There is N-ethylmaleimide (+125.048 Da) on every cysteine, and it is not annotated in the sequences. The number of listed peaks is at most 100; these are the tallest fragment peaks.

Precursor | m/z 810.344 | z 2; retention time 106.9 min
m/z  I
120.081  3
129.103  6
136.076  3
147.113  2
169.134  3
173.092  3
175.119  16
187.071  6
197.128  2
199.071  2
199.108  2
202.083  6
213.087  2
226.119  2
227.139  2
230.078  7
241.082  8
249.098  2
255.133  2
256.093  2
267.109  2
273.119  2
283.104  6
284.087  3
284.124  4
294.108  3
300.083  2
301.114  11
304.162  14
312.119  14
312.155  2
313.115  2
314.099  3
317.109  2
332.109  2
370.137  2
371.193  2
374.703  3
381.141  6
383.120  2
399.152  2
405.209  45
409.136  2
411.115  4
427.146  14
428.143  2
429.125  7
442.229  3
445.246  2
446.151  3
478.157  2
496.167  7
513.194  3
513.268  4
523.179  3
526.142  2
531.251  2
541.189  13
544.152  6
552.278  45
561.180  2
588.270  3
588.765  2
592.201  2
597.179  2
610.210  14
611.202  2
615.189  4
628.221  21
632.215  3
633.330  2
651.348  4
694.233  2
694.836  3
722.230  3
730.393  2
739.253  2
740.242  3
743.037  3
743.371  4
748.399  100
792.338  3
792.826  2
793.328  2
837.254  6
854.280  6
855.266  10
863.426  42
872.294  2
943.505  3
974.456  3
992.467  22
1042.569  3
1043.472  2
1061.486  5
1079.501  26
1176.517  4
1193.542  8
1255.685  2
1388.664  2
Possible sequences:
1) [Gln->pyro-Glu]-QEADNSEDPVFTER [0.99]
Modifications: cyclisation to pyroglutamate on the N-terminus | Chemical formula: C67H98N18O29 | Theoretical neutral mass: 1618.6747 Da | Bond coverage: 12 of 13 | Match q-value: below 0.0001 | Protein match: Vinculin (Vinc, O46037) | Protein's organism: Drosophila melanogaster | Precursor neutral mass: 1618.673 Da | Residues whose order the peaks leave open: Q1-E2
Fragment matches:
ion	m/z
imm F	120.081
internal PV-CO	169.134
y1	175.119
internal AD	187.071
internal PV	197.128
internal NS	202.083
a2	213.087
internal DN	230.078
b2	241.082
a3	284.124
b3-H2O	294.108
internal ADN	301.114
y2	304.162
b3	312.119
internal DPV	312.155
internal SED-H2O	314.099
internal DNS	317.109
internal SED	332.109
a4	399.152
y3	405.209
b4-H2O	409.136
b4	427.146
internal PVFT	445.246
internal DNSE	446.151
a5	513.194
b5-H2O	523.179
y9-H2O++	531.251
b5	541.189
y4	552.278
y10-H2O++	588.270
y10-NH3++	588.765
b6-H2O	610.210
b6	628.221
y5-H2O	633.330
y5	651.348
y6-H2O	730.393
b7-H2O	739.253
b7-NH3	740.242
y6	748.399
b8-H2O	854.280
b8-NH3	855.266
y7	863.426
b8	872.294
y8-H2O	974.456
y8	992.467
y9-H2O	1061.486
y9	1079.501
y10-NH3	1176.517
y10	1193.542

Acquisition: The specimen is from Drosophila melanogaster. Recorded for this sample: strain: S2R+; material: cells; genotype: control knockdown (lacZ dsRNA). Proteolytic enzyme: trypsin. Acquired on Q Exactive Plus with HCD.